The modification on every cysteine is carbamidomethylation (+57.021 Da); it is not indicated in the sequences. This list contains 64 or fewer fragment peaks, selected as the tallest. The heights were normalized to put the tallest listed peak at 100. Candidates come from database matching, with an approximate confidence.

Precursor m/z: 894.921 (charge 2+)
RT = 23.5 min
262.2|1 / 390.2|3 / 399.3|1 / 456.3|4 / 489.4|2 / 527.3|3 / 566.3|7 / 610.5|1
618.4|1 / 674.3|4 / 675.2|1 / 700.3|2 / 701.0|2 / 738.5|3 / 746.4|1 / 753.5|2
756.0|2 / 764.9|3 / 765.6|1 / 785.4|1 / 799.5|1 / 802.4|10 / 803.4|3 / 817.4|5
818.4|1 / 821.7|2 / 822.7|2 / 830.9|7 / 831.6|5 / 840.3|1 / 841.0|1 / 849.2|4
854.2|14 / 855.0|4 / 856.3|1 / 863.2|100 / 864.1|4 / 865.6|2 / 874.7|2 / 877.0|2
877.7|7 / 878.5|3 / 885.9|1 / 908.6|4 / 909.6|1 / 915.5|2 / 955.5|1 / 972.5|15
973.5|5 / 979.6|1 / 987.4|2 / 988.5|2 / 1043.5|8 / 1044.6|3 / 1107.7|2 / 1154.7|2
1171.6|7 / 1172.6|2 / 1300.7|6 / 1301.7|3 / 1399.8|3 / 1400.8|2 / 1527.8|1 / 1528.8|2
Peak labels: 262.2 y2 | 399.3 y3 | 456.3 y4 | 527.3 y5 | 674.3 y6 | 802.4 y7 | 915.5 y8 | 972.5 y9 | 1043.5 y10 | 1171.6 y11 | 1300.7 y12 | 1399.8 y13 | 700.3 y13++ | 1528.8 y14 | 764.9 y14++ | 390.2 b3 | 817.4 b7 | 987.4 b9 | 675.2 y6 13C | 803.4 y7 13C | 818.4 b7 13C | 973.5 y9 13C | 988.5 b9 13C | 1044.6 y10 13C | 1172.6 y11 13C | 1301.7 y12 13C | 1400.8 y13 13C
Top candidate: M(+15.99)LEVEQAGIQM(+15.99)AGHSR - 99%
Elemental formula: C72H121N23O26S2
Monoisotopic mass: 1787.8295 Da
Matched intensity: 35%
Cleavages seen: 13 of 15
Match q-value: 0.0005
Source protein: PspA protein (pspA, P9WHP5)
Residues: 215-230
Neutral mass: 1787.827 Da

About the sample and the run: Taxonomy: Mycobacterium tuberculosis variant bovis BCG. Digest: trypsin. Source instrument: LTQ Orbitrap Velos Pro. Low-resolution MS/MS; allow 0.5 m/z on fragment masses.